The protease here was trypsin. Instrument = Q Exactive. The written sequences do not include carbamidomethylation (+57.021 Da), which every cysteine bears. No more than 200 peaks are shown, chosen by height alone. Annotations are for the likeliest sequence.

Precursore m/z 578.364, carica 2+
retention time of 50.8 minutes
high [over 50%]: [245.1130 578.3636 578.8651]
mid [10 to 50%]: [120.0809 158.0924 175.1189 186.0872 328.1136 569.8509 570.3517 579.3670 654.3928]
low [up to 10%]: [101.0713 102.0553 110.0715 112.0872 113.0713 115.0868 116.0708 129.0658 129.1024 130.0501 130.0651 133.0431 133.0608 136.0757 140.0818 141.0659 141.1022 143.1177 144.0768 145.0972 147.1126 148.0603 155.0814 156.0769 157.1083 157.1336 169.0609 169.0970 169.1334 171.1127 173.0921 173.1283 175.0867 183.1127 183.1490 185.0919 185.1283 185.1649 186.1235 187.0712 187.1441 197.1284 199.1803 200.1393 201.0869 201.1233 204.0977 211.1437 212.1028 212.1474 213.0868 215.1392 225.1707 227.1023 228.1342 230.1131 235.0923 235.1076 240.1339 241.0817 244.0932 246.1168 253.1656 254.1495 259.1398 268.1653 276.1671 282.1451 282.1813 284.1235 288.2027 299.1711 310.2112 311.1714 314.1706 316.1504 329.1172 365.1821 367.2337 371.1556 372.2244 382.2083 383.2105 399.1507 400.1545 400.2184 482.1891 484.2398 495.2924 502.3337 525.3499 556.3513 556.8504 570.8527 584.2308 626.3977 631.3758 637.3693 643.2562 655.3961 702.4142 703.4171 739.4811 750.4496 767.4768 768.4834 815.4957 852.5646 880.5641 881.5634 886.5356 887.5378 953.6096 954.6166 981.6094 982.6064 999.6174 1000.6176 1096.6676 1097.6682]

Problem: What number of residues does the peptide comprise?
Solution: 10 residues long.

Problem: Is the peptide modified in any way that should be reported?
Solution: Negative.

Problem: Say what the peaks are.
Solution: 102.0553 (E immonium) | 112.0872 (R-NH3 immonium) | 157.1083 (y1-H2O) | 158.0924 (y1-NH3) | 175.1189 (y1) | 253.1656 (b2-NH3) | 259.1398 (y2-NH3) | 276.1671 (y2) | 314.1706 (internal IAE) | 372.2244 (y3-NH3) | 502.3337 (y4) | 525.3499 (b5) | 569.8509 (precursor-NH3++) | 570.3517 (precursor-NH3++ M+1) | 570.8527 (precursor-NH3++ M+2) | 578.3636 (precursor++) | 578.8651 (precursor++ M+1) | 579.3670 (precursor++ M+2) | 626.3977 (a6) | 631.3758 (y5) | 637.3693 (b6-NH3) | 654.3928 (b6) | 655.3961 (b6 M+1) | 702.4142 (y6) | 703.4171 (y6 M+1) | 739.4811 (a7) | 750.4496 (b7-NH3) | 767.4768 (b7) | 768.4834 (b7 M+1) | 815.4957 (y7) | 852.5646 (a8) | 880.5641 (b8) | 881.5634 (b8 M+1) | 886.5356 (y8) | 887.5378 (y8 M+1) | 953.6096 (a9) | 954.6166 (a9 M+1) | 981.6094 (b9) | 982.6064 (b9 M+1) | 999.6174 (y9) | 1000.6176 (y9 M+1)

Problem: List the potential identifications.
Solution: RLAIAEIITR
Est. probability: 0.99
Next best: n/a